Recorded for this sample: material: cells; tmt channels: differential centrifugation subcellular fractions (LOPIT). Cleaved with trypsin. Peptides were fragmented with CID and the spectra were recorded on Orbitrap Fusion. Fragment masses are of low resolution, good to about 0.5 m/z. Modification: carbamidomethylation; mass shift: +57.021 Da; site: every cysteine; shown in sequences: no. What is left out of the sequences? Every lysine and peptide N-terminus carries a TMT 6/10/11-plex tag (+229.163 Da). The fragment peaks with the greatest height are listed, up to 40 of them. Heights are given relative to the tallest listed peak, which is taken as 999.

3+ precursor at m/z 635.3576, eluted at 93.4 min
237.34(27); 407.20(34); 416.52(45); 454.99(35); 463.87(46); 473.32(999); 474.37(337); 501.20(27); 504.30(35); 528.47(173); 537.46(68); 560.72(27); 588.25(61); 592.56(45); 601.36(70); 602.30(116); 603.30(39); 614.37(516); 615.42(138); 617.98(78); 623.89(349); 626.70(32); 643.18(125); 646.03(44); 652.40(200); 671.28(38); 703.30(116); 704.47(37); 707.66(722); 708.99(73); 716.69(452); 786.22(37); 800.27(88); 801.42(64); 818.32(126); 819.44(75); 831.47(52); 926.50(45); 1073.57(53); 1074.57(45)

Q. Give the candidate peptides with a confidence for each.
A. EAAIPNTFQTEPK
Match confidence: 99%
Also possible: none

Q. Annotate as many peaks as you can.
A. 237.34 = y2^2; 463.87 = b7^2; 473.32 = y2; 474.37 = y2 iso1; 501.20 = b3; 528.47 = b8-H2O^2; 537.46 = b8^2; 601.36 = b9^2; 602.30 = y3; 603.30 = y3 iso1; 614.37 = b4; 615.42 = b4 iso1; 643.18 = b10-H2O^2; 646.03 = y9^2; 703.30 = y4; 704.47 = y4 iso1; 707.66 = b11-H2O^2; 716.69 = b11^2; 831.47 = y5; 926.50 = b7; 1073.57 = b8; 1074.57 = b8 iso1

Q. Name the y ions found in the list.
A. y2, y3, y4, y5 and y9.

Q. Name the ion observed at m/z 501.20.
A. What appears at m/z 501.20 is b3, namely the first 3 residues (EAA), charge 1+.

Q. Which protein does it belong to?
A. Dynein outer arm light chain (PAPYR_3749, A0ABQ8ULG1), residues 9 to 21.

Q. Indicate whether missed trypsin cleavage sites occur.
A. No, none.